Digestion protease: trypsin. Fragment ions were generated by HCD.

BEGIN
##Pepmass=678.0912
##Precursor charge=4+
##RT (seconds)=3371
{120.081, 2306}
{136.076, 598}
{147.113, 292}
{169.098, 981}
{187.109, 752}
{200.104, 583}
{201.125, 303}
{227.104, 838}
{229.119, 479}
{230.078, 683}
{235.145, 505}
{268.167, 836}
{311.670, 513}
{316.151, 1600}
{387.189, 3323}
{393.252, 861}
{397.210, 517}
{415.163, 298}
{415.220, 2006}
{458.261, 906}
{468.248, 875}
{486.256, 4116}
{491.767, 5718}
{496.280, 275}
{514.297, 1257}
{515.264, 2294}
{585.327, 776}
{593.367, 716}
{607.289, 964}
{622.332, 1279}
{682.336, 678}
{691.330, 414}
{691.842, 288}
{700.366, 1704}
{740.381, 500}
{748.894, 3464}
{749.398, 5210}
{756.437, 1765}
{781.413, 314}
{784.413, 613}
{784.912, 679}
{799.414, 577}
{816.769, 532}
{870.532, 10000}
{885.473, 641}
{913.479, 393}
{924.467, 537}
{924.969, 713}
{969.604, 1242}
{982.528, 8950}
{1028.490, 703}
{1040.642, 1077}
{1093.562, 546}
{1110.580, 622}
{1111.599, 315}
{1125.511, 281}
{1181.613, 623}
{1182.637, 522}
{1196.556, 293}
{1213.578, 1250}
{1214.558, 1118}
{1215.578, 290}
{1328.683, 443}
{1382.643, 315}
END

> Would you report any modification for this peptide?
No, nothing to report.

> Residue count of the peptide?
It has 25 residues.

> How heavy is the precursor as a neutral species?
2708.336 Da, from (m/z − 1.00728) × 4.

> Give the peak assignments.
120.081 -> immonium F; 136.076 -> immonium Y; 147.113 -> y(1); 169.098 -> b(2)-H2O; 187.109 -> b(2); 200.104 -> internal-AQ; 201.125 -> internal-TV; 227.104 -> internal-PE; 229.119 -> internal-VE; 230.078 -> internal-ND; 268.167 -> b(3)-H2O; 316.151 -> internal-SVE; 393.252 -> y(3); 397.210 -> b(4)-H2O; 415.220 -> b(4); 491.767 -> y(8)^2; 496.280 -> b(5)-H2O; 514.297 -> b(5); 515.264 -> internal-PAFAQ; 585.327 -> b(6); 593.367 -> y(5); 682.336 -> b(7)-H2O; 700.366 -> y(12)^2; 740.381 -> y(13)-NH3^2; 748.894 -> y(13)^2; 749.398 -> y(13)^2 13C; 756.437 -> y(6); 781.413 -> b(8)-H2O; 784.413 -> y(14)^2; 784.912 -> y(14)^2 13C; 799.414 -> b(8); 885.473 -> y(7); 913.479 -> b(9); 982.528 -> y(8); 1028.490 -> b(10); 1093.562 -> y(9)-NH3; 1110.580 -> y(9); 1125.511 -> b(11)-NH3; 1181.613 -> y(10); 1196.556 -> b(12)-NH3; 1213.578 -> b(12); 1328.683 -> y(11)

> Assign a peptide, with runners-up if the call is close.
1. VSVEVADVNDNAPAFAQPEYTVFVK 99%